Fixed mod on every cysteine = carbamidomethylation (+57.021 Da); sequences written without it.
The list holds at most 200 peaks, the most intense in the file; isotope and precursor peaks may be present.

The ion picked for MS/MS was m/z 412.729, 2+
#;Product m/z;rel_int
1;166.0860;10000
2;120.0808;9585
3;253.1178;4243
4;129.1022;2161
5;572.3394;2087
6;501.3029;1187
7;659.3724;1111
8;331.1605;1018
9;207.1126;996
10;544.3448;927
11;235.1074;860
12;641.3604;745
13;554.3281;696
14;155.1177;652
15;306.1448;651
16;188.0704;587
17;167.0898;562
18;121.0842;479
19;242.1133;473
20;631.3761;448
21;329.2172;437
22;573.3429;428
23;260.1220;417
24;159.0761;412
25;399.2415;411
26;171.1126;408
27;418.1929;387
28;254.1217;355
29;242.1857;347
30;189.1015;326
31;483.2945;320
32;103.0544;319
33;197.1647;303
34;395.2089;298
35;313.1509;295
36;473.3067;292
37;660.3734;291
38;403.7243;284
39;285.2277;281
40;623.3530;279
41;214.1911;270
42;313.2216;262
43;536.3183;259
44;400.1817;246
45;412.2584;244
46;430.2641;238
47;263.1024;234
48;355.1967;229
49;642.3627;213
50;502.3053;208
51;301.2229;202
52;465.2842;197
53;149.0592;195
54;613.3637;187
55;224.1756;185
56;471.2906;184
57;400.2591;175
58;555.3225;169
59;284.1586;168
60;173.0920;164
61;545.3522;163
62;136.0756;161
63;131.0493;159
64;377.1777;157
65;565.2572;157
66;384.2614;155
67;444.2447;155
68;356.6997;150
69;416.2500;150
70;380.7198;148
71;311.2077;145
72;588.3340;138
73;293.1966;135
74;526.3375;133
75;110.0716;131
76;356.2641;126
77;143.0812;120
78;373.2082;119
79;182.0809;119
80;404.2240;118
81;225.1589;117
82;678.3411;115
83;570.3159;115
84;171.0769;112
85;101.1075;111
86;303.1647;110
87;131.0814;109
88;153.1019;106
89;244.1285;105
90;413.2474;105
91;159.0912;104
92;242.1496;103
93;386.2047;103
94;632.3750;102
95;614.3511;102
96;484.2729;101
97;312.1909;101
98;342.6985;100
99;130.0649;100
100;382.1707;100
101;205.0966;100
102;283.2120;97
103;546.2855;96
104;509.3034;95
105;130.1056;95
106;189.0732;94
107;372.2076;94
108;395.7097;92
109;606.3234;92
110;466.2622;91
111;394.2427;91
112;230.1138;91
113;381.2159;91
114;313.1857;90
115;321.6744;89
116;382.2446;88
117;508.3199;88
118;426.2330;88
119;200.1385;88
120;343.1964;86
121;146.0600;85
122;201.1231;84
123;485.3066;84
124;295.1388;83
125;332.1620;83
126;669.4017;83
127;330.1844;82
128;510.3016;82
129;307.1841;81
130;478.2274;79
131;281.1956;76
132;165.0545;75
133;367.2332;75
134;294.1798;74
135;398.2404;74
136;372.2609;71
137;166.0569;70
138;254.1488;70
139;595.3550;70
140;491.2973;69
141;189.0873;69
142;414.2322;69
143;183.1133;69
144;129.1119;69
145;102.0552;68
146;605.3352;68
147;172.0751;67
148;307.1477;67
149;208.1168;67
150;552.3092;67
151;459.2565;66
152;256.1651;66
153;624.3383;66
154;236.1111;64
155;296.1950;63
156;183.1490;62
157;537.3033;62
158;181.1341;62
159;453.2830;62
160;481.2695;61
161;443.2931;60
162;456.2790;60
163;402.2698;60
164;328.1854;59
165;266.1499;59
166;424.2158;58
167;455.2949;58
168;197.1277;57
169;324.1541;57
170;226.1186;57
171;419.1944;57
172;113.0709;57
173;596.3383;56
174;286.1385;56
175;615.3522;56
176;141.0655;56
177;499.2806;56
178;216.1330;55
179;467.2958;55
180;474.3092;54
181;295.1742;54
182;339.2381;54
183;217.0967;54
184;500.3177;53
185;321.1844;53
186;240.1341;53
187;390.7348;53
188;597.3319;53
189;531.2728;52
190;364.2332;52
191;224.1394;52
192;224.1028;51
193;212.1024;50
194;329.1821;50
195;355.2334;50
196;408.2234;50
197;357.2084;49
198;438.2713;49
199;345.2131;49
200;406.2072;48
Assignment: KLSTAASF (confidence 99%)
PTMs: none; Calculated monoisotopic mass: 823.4440 Da; Bond coverage: 6 of 7; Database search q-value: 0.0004; Protein: Chymotrypsinogen A (P00766); Protein positions: 107-114; Observed mass: 823.443 Da
Peaks accounted for: y1 at 166.0860, imm F at 120.0808, y2 at 253.1178, b6 at 572.3394, b5 at 501.3029, b7 at 659.3724, internal-STAA at 331.1605, a6 at 544.3448, y2-H2O at 235.1074, b7-H2O at 641.3604, b6-H2O at 554.3281, y3-H2O at 306.1448, y1 13C at 167.0898, imm F 13C at 121.0842, internal-STA-H2O at 242.1133, a7 at 631.3761, b3 at 329.2172, b6 13C at 573.3429, internal-STA at 260.1220, internal-AS at 159.0761, y2 13C at 254.1217, b2 at 242.1857, b5-H2O at 483.2945, a5 at 473.3067, b7 13C at 660.3734, p-H2O(2+) at 403.7243, a2 at 214.1911, b4 at 430.2641, b7-H2O 13C at 642.3627, b5 13C at 502.3053, a3 at 301.2229, b2-H2O at 224.1756, internal-TA at 173.0920, a6 13C at 545.3522, y4-H2O at 377.1777, y6-H2O at 565.2572, b3-H2O at 311.2077, internal-AA at 143.0812, internal-LSTA at 373.2082, p-H2O(2+) 13C at 404.2240, b2-NH3 at 225.1589, y7-H2O at 678.3411, internal-ST-H2O at 171.0769, a1 at 101.1075, internal-AS-CO at 131.0814, internal-TAA at 244.1285, b5-H2O(2+) at 242.1496, a7 13C at 632.3750, b5-NH3 at 484.2729, b3-NH3 at 312.1909, internal-AAS at 230.1138, b7-NH3(2+) at 321.6744, internal-LS at 201.1231, internal-STAA 13C at 332.1620, y5-H2O at 478.2274, internal-ST at 189.0873, internal-LS-H2O at 183.1133, y3-H2O 13C at 307.1477, y2-H2O 13C at 236.1111, a4 at 402.2698, y3 at 324.1541, internal-TAA-H2O at 226.1186, internal-AS-H2O at 141.0655, a5 13C at 474.3092, b7-H2O(2+) at 321.1844, internal-AAS-H2O at 212.1024

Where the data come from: The analysed material came from Homo sapiens. Recorded for this sample: material: prefrontal cortex, sarkosyl-insoluble filament extract; clinical group: FTLD-TDP type C; extract: sarkosyl-insoluble, chymotrypsin digest; fraction: 3. Proteins were proteolysed with chymotrypsin. Tandem mass spectra were obtained on Q Exactive Plus by means of HCD fragmentation.